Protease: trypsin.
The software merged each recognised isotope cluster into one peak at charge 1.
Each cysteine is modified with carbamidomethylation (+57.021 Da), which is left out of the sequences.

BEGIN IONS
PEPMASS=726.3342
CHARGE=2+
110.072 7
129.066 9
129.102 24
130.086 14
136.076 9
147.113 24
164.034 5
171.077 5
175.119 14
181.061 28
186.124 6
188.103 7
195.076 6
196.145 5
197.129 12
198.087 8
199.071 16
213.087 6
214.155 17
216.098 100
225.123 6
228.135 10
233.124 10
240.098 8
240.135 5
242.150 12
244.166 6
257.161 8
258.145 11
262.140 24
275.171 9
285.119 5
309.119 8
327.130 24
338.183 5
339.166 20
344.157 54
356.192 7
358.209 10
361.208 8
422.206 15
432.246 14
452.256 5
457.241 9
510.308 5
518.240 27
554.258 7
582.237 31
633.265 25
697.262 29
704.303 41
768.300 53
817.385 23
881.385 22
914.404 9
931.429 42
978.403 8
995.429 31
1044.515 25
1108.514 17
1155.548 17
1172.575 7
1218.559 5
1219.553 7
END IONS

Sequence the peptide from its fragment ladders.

For the precursor at m/z 726.3342 in charge state 2+, the neutral mass is 1450.654 Da.

The y series is read from the C-terminus and starts from water plus a proton (19.018):
y1 147.113: +128.095 = K
y2 275.171: +128.058 = Q
y3 422.206: +147.035 = M(+15.99)
y4 582.237: +160.031 = C(+57.02)
y5 697.262: +115.025 = D
y6 768.300: +71.038 = A
y7 881.385: +113.085 = L/I
y8 995.429: +114.044 = N
y9 1108.514: +113.085 = L/I
The gap from the last y ion to the whole peptide (MH+) is 343.15, which corresponds to unidentified residues

Beginning at a proton (1.007), read the b ions from the N-terminus:
b2 216.098: +215.091 = possibly N + T, or Q + S
b3 344.157: +128.059 = Q
b4 457.241: +113.084 = L/I

Putting the steps together: [gap 215.091]QLNLADCM(ox)QK. This is not a full sequence. L = Leu or Ile.

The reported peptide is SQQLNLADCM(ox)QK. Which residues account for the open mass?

SQ accounts for the 215.091 gap (calc. 215.091).
Total: 1450.654 Da calculated, 1450.654 Da from the precursor.

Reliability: 99%
Labelled peaks: 129.102: y1-H2O, 130.086: y1-NH3, 147.113: y1, 188.103: a2, 198.087: b2-H2O, 199.071: b2-NH3, 214.155: int. QL-CO, 216.098: b2, 228.135: int. LN, 242.150: int. QL, 257.161: y2-H2O, 258.145: y2-NH3, 275.171: y2, 327.130: b3-NH3, 344.157: b3, 356.192: int. QLN, 358.209: y3-CH4SO, 422.206: y3, 457.241: b4, 518.240: y4-CH4SO, 554.258: b5-NH3, 582.237: y4, 633.265: y5-CH4SO, 697.262: y5, 704.303: y6-CH4SO, 768.300: y6, 817.385: y7-CH4SO, 881.385: y7, 931.429: y8-CH4SO, 978.403: y8-NH3, 995.429: y8, 1044.515: y9-CH4SO, 1108.514: y9, 1172.575: y10-CH4SO, 1218.559: y10-H2O, 1219.553: y10-NH3